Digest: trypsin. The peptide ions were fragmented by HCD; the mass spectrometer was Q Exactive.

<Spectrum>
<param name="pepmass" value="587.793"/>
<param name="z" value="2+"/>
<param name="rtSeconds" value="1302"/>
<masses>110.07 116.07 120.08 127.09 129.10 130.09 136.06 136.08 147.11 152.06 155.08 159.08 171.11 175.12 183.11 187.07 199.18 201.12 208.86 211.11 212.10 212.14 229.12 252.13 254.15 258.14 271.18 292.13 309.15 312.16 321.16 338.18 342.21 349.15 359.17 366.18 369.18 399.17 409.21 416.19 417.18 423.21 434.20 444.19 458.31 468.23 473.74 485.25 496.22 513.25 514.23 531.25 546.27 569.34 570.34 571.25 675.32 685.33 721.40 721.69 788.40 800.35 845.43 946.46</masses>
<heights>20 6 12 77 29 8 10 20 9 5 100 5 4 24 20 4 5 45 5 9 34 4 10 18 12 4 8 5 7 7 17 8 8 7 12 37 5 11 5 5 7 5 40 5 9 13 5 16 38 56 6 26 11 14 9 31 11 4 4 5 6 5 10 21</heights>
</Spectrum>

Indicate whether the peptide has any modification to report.
No modification to report.

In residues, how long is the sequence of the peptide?
Peptide length = 10 residues.

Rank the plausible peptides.
EVTGLEHFDK
Probability: 0.99

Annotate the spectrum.
201.12 = a2 | 129.10 = y1-H2O | 946.46 = y8 | 110.07 = imm. H | 120.08 = imm. F | 546.27 = y4 | 675.32 = y5 | 845.43 = y7 | 229.12 = b2 | 147.11 = y1 | 211.11 = b2-H2O | 130.09 = y1-NH3 | 312.16 = b3-H2O | 788.40 = y6 | 409.21 = y3 | 423.21 = y7++ | 473.74 = y8++ | 369.18 = b4-H2O